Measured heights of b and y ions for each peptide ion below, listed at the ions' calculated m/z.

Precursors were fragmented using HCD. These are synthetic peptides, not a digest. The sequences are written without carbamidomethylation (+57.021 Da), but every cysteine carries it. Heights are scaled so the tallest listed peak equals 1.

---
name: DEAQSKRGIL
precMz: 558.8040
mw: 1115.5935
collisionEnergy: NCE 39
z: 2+
mzs: [132.102, 245.077, 245.186, 316.114, 337.221, 401.251, 408.204, 436.715, 436.769, 444.173, 458.309, 493.257, 501.291, 531.205, 586.404, 673.436, 801.494, 815.401, 872.531]
intensities: [0.07, 1.00, 0.02, 0.16, 0.03, 0.05, 0.01, 0.02, 0.19, 0.01, 0.14, 0.02, 0.05, 0.01, 0.16, 0.75, 0.37, 0.01, 0.39]
annotation: ["y1", "b2", "y2", "b3", "y6++", "y7++", "b7++", "b8++", "y8++", "b4", "y4", "b9++", "y9++", "b5", "y5", "y6", "y7", "b7", "y8"]

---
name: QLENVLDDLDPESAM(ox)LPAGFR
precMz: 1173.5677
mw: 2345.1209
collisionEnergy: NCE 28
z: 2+
mzs: [175.119, 242.150, 322.187, 371.193, 379.209, 450.246, 485.235, 547.299, 584.304, 596.295, 660.383, 697.388, 807.418, 812.415, 878.455, 881.919, 927.442, 965.487, 1040.526, 1094.530, 1109.538, 1155.553, 1191.583, 1306.610, 1419.694, 1468.680, 1534.721, 1539.717, 1649.748, 1686.753, 1762.832, 1799.837, 1975.943]
intensities: [0.08, 0.12, 0.03, 0.12, 0.12, 0.03, 0.15, 0.83, 0.27, 0.02, 0.16, 0.11, 0.10, 0.07, 0.09, 0.01, 0.09, 0.15, 0.08, 0.03, 0.01, 0.19, 1.00, 0.31, 0.11, 0.01, 0.12, 0.01, 0.19, 0.01, 0.14, 0.02, 0.01]
annotation: ["y1", "b2", "y2", "b3", "y3", "y4", "b4", "y5", "b5", "y11++", "y6", "b6", "y7", "b7", "y8", "y16++", "b8", "y9", "b9", "y10", "y20++", "b10", "y11", "y12", "y13", "b13", "y14", "b14", "y15", "b15", "y16", "b16", "y18"]

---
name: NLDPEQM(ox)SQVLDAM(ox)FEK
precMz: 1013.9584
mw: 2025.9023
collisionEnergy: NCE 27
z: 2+
mzs: [147.113, 228.134, 276.155, 343.161, 423.224, 569.257, 570.259, 641.296, 697.315, 729.834, 756.323, 842.881, 844.351, 869.407, 900.395, 931.383, 956.937, 968.476, 1059.441, 1096.534, 1158.510, 1183.566, 1271.594, 1330.602, 1386.621, 1458.660, 1587.703, 1684.756, 1799.783]
intensities: [0.03, 0.14, 0.01, 0.05, 0.04, 0.02, 0.06, 0.09, 0.03, 0.04, 0.13, 1.00, 0.04, 0.14, 0.24, 0.03, 0.02, 0.09, 0.01, 0.03, 0.03, 0.10, 0.02, 0.08, 0.01, 0.03, 0.01, 0.05, 0.01]
annotation: ["y1", "b2", "y2", "b3", "y3", "b5", "y4", "y5", "b6", "y12++", "y6", "y14++", "b7", "y7", "y15++", "b8", "y16++", "y8", "b9", "y9", "b10", "y10", "b11", "y11", "b12", "y12", "y13", "y14", "y15"]

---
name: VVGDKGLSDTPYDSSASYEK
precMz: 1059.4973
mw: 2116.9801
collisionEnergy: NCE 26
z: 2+
mzs: [147.113, 199.144, 276.155, 371.193, 439.219, 499.287, 526.251, 556.309, 597.288, 669.393, 684.320, 756.425, 771.352, 871.452, 874.405, 886.379, 931.918, 960.429, 972.500, 986.445, 1009.963, 1146.495, 1232.616, 1247.543, 1347.643, 1362.570, 1434.675, 1449.602, 1619.707]
intensities: [0.04, 0.06, 0.13, 0.17, 0.14, 0.26, 0.16, 0.18, 0.07, 0.52, 0.12, 0.14, 0.62, 0.72, 0.79, 0.07, 0.13, 1.00, 0.50, 0.18, 0.27, 0.80, 0.05, 0.73, 0.36, 0.14, 0.04, 0.43, 0.24]
annotation: ["y1", "b2", "y2", "b4", "y3", "b5", "y4", "b6", "y5", "b7", "y6", "b8", "y7", "b9", "y16++", "y8", "y17++", "y18++", "b10", "b19++", "y19++", "y10", "b12", "y11", "b13", "y12", "b14", "y13", "y15"]

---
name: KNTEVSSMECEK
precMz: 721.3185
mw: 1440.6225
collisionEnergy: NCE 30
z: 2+
mzs: [147.113, 243.145, 276.155, 344.193, 436.186, 473.235, 565.229, 572.304, 696.269, 783.301, 870.333, 969.402, 1098.444, 1199.492, 1295.524, 1313.535]
intensities: [0.26, 0.30, 0.19, 0.11, 0.38, 0.17, 0.12, 0.23, 0.12, 0.28, 1.00, 0.54, 0.33, 0.78, 0.14, 0.81]
annotation: ["y1", "b2", "y2", "b3", "y3", "b4", "y4", "b5", "y5", "y6", "y7", "y8", "y9", "y10", "b11", "y11"]